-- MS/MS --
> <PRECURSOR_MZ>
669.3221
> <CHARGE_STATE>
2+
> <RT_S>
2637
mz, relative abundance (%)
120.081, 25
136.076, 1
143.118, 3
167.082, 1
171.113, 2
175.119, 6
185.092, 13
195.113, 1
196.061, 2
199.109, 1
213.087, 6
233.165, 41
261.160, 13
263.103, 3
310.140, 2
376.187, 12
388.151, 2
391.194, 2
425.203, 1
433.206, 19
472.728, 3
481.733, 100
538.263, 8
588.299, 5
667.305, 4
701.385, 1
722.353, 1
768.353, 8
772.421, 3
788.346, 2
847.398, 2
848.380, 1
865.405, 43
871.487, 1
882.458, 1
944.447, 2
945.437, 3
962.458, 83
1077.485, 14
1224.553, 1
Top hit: LFDPPTEFSER
ID confidence: 0.99
Mods: none; Calculated mass: 1336.6299 Da; Error: -0.2 ppm; Share of listed intensity explained: 95%; Backbone bonds with an ion: 9 of 10; Protein match: Acetyl-coenzyme A synthetase (acsA, Q55404); Species: Synechocystis sp.
Matched peaks: [(481.73, "y8++"), (962.46, "y8"), (865.41, "y7"), (233.17, "a2"), (120.08, "imm F"), (433.21, "y7++"), (1077.49, "y9"), (261.16, "b2"), (185.09, "internal-DP-CO"), (376.19, "b3"), (768.35, "y6"), (538.26, "y4"), (175.12, "y1"), (213.09, "internal-DP"), (667.31, "y5"), (472.73, "y8-H2O++"), (263.10, "internal-FD"), (945.44, "y8-NH3"), (391.19, "y3"), (171.11, "internal-PT-CO"), (944.45, "y8-H2O"), (847.40, "y7-H2O"), (310.14, "internal-DPP"), (1224.55, "y10"), (848.38, "y7-NH3"), (199.11, "internal-PT"), (195.11, "internal-PP"), (425.20, "internal-PPTE")]

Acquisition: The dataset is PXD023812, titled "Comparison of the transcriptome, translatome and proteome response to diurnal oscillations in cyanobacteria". Species sampled: Synechocystis sp. PCC 6803 substr. GT-I. Sample details: strain: PCC 6803 substrain GT-I; material: cells; medium: BG-11; setting: turbidostat photobioreactor, artificial day-night light regime, 7% CO2. For digestion, trypsin was used. Peptides were fragmented with HCD and the spectra were recorded on Q Exactive HF.